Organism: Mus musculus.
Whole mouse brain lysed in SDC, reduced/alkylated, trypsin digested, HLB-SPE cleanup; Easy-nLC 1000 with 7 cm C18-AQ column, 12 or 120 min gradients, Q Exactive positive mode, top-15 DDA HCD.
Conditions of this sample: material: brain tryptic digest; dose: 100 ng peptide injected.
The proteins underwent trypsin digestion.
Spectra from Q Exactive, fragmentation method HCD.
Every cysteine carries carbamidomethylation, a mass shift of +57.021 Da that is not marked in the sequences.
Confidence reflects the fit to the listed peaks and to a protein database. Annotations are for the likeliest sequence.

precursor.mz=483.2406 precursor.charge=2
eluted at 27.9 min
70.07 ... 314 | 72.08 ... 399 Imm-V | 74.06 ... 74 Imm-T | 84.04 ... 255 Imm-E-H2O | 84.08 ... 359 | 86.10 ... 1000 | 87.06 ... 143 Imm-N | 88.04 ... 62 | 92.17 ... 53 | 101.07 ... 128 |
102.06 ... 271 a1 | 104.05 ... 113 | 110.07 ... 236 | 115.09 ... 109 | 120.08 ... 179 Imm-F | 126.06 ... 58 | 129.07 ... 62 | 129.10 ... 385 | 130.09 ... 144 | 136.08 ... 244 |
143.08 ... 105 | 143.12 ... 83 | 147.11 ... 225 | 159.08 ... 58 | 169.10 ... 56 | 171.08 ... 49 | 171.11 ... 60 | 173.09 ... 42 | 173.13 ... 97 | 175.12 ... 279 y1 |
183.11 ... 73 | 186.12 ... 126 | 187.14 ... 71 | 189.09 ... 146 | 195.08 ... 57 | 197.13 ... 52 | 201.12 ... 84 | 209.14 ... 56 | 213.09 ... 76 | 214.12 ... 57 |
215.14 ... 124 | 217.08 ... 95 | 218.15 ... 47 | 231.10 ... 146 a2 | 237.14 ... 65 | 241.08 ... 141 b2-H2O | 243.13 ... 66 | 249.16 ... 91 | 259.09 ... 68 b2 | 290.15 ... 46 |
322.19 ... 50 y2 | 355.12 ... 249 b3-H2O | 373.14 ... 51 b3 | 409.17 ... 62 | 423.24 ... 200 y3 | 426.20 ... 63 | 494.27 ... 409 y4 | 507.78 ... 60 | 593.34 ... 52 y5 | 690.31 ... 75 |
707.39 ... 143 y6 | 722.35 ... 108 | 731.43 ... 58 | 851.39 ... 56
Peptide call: EENVATFR (prob. 0.99)
Chemical formula: C41H64N12O15
Calculated mass: 964.4614 Da
Precursor neutral mass: 964.467 Da